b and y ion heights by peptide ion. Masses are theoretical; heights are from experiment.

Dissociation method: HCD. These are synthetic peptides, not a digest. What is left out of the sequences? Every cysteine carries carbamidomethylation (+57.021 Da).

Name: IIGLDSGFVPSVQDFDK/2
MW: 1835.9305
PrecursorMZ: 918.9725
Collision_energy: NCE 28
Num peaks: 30
147.113 1 y1
227.175 15 b2
262.140 3 y2
284.197 24 b3
397.281 4 b4
409.208 3 y3
512.308 8 b5
517.761 1 y9^2+
524.235 5 y4
599.340 2 b6
652.294 8 y5
656.361 2 b7
751.362 3 y6
777.378 1 y14^2+
803.430 6 b8
805.888 1 y15^2+
838.394 3 y7
862.430 2 y16^2+
902.498 9 b9
935.447 100 y8
999.551 1 b10
1034.515 20 y9
1086.583 1 b11
1181.584 7 y10
1185.651 1 b12
1238.605 13 y11
1325.637 12 y12
1440.664 14 y13
1553.748 1 y14
1610.770 7 y15

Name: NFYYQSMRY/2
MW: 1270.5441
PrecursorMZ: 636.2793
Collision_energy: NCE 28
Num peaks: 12
182.081 1 y1
262.119 23 b2
338.182 3 y2
424.192 1 y6^2+
425.182 24 b3
469.223 4 y3
505.724 1 y7^2+
556.255 20 y4
684.313 34 y5
847.377 78 y6
1010.440 100 y7
1157.508 2 y8

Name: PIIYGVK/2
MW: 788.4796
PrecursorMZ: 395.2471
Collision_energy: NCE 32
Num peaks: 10
147.113 35 y1
211.144 45 b2
246.181 10 y2
303.203 33 y3
324.228 10 b3
466.266 51 y4
487.292 3 b4
544.313 8 b5
579.350 100 y5
692.434 57 y6

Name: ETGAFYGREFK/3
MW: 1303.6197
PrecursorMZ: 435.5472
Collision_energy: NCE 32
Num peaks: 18
147.113 33 y1
231.098 8 b2
290.166 1 y4^2+
294.181 40 y2
318.677 17 y5^2+
400.208 71 y6^2+
423.224 3 y3
473.743 100 y7^2+
506.230 10 b9^2+
509.261 29 y8^2+
579.325 4 y4
588.296 3 y10^2+
636.346 84 y5
799.410 75 y6
882.410 1 b8
946.478 20 y7
1017.515 1 y8
1074.537 1 y9

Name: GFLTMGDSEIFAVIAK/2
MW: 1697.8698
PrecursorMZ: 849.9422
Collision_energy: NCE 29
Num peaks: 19
147.113 9 y1
205.097 54 b2
218.150 22 y2
318.181 32 b3
331.234 25 y3
419.229 28 b4
430.302 11 y4
501.340 14 y5
550.269 3 b5
640.831 3 y12^2+
648.408 20 y6
761.492 13 y7
890.535 9 y8
977.567 20 y9
1051.476 3 b10
1092.594 17 y10
1149.615 100 y11
1280.656 38 y12
1381.703 28 y13

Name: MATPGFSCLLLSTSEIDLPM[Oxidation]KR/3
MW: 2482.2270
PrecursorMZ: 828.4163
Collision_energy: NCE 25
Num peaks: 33
175.119 1 y1
203.085 24 b2
274.155 1 y4^2+
304.133 39 b3
330.697 4 y5^2+
388.210 1 y6^2+
401.185 1 b4
444.752 1 y7^2+
458.207 1 b5
547.302 7 y4
552.790 1 y9^2+
603.313 2 y10^2+
605.275 2 b6
646.829 3 y11^2+
660.386 5 y5
692.307 1 b7
703.371 4 y12^2+
759.913 5 y13^2+
775.413 6 y6
816.455 3 y14^2+
888.497 4 y7
896.471 6 y15^2+
939.987 17 y16^2+
1013.521 9 y17^2+
1017.540 2 y8
1042.032 16 y18^2+
1090.558 100 y19^2+
1104.572 4 y9
1141.082 10 y20^2+
1176.601 6 y21^2+
1205.620 2 y10
1292.651 3 y11
1405.736 2 y12

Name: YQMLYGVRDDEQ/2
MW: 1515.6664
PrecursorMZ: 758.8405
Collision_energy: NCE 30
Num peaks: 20
147.076 8 y1
292.129 100 b2
391.146 1 y3
423.170 35 b3
491.217 2 y8^2+
536.254 6 b4
662.274 12 y5
677.309 1 y11^2+
699.317 1 b5
756.339 1 b6
761.342 5 y6
818.364 44 y7
981.427 57 y8
1011.508 1 b8
1094.511 31 y9
1126.535 1 b9
1225.552 58 y10
1241.562 3 b10
1353.610 1 y11
1370.604 4 b11